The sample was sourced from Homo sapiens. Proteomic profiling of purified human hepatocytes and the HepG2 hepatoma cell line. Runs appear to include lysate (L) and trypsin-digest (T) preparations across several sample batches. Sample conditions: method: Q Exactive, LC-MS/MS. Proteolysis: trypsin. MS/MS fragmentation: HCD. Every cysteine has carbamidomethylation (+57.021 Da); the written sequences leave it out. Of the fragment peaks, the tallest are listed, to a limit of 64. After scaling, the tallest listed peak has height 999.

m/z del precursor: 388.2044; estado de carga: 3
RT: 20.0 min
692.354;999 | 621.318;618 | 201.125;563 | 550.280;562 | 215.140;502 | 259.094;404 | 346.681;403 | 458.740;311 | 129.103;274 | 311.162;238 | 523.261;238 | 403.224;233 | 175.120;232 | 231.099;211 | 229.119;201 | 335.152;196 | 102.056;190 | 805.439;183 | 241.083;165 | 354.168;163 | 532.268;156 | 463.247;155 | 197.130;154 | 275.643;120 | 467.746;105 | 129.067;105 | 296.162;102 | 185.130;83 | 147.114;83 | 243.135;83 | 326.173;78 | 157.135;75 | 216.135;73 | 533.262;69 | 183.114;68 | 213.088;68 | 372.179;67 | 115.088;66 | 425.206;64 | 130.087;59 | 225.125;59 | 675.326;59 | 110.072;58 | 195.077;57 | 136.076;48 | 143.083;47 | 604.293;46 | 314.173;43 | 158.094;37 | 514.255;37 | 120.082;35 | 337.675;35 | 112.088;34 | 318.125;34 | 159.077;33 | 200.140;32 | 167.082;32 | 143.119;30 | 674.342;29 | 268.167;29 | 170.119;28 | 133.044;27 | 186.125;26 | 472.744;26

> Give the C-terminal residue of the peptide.
That is arginine (R).

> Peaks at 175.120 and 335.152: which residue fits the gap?
The gap comes to 160.032. The residue that fits is cysteine (C) with carbamidomethylation, residue mass 160.031.

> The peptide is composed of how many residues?
Residues: 10.

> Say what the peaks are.
102.056 [imm. E] | 112.088 [imm. R-17] | 115.088 [internal-AA-28] | 133.044 [imm. C(cam)] | 143.083 [internal-AA] | 157.135 [internal-IA-28] | 158.094 [y1-17] | 159.077 [internal-AS] | 175.120 [y1] | 185.130 [internal-IA] | 201.125 [a2] | 215.140 [internal-EI-28] | 216.135 [internal-SK] | 225.125 [internal-EI-18] | 229.119 [b2] | 231.099 [internal-EE-28] | 241.083 [internal-EE-18] | 243.135 [internal-EI] | 259.094 [internal-EE] | 275.643 [y4^2] | 296.162 [internal-EIA-18] | 311.162 [y5^2] | 314.173 [internal-EIA] | 318.125 [y2-17] | 335.152 [y2] | 337.675 [y6-18^2] | 346.681 [y6^2] | 354.168 [internal-EEI-18] | 372.179 [internal-EEI] | 403.224 [y7^2] | 458.740 [y8-18^2] | 463.247 [y3] | 467.746 [y8^2] | 523.261 [y9-18^2] | 532.268 [y9^2] | 550.280 [y4] | 604.293 [y5-17] | 621.318 [y5] | 674.342 [y6-18] | 675.326 [y6-17] | 692.354 [y6] | 805.439 [y7]

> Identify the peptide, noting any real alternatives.
VEEIAASKCR
Certainty: very strong

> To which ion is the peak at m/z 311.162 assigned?
m/z 311.162 is identified as y5^2, representing the last 5 residues (ASKCR), charge 2+.